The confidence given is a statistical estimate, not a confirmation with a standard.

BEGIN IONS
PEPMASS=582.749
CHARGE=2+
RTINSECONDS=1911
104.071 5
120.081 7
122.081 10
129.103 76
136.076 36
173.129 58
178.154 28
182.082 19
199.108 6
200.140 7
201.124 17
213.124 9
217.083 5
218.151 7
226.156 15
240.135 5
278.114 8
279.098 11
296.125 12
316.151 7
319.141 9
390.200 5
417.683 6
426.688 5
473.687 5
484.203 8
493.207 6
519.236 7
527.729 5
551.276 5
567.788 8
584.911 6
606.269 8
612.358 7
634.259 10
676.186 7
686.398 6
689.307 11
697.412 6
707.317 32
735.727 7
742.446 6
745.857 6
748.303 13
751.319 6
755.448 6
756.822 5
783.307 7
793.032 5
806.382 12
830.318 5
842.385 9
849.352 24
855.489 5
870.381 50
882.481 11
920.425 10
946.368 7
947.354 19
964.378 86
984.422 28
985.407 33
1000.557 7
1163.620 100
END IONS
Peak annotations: y8 (964.378), a2 (173.129), imm. Y (136.076), y7 (849.352), y8-NH3 (947.354), y1 (182.082), b2 (201.124), y6 (748.303), y5 (634.259), y2 (319.141), y8-H2O (946.368), b3 (316.151), y8-H2O++ (473.687)
Hits:
1) SLDTNNNSHY (prob. 99%)
Formula: C47H69N15O20
Calculated mass: 1163.4843 Da
Protein match: Activating transcription factor 7-interacting protein 2 (ATF7IP2, Q5U623)
Location: 272-281
Neutral mass: 1163.483 Da
Order not fixed by the main ion series: S1-L2, N6-S8

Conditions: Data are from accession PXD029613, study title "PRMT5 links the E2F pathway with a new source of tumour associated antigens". Species of origin: Homo sapiens. Undigested sample; no protease applied. Spectra from Orbitrap Fusion Lumos.